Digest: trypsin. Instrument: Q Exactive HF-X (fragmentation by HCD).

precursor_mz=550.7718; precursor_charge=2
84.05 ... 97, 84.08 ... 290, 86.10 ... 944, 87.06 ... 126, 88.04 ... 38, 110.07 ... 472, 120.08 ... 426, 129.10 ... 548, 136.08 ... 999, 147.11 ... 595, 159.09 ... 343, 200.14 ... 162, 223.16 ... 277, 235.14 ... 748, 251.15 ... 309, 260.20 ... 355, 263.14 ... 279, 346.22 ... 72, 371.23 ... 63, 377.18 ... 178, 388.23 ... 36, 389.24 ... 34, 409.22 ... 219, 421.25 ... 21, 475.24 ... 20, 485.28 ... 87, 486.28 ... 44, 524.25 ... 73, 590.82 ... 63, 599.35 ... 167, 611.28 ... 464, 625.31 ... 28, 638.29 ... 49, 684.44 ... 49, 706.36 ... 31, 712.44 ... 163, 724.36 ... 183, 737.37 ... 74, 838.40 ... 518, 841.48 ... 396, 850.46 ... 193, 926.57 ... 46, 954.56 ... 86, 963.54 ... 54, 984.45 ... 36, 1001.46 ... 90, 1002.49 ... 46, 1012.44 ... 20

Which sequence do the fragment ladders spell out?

With a charge of 2+, the precursor at m/z 550.7718 amounts to 1099.529 Da as a neutral molecule.

The y series goes from the C-terminus, and its starting value is water plus a proton (19.018):
y 409.22: +390.20 = a gap, not read here
y 524.25: +115.03 = D
y 611.28: +87.03 = S
y 724.36: +113.08 = L/I
y 838.40: +114.04 = N
y 1001.46: +163.06 = Y
End of the y ladder to MH+: 99.08 = V

The b series goes from the N-terminus, and its starting value is a proton (1.007):
b2 263.14: +262.13 = a gap (could be V + Y, in either order)
b3 377.18: +114.04 = N

From these steps alone: VYNLSD{390.20}. L = Leu or Ile.

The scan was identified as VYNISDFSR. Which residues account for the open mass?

390.20 Da is FSR, whose residues add up to 390.202.
The whole peptide comes to 1099.530 Da, against 1099.529 measured.

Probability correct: 0.99
Fragment assignments: 409.22 y3 +FSR, 524.25 y4 +D, 611.28 y5 +S, 724.36 y6 +I, 838.40 y7 +N, 1001.46 y8 +Y, 263.14 b2 +VY, 377.18 b3 +N, 984.45 y8-17, 235.14 a2, 86.10 imm. L/I, 87.06 imm. N, 88.04 imm. D, 120.08 imm. F, 136.08 imm. Y
Looks chimeric with: SRLELLELK, 2+, precursor 550.84. Ions: 147.11 y1, 260.20 y2, 389.24 y3, 599.35 b5, 712.44 b6, 841.48 b7, 954.56 b8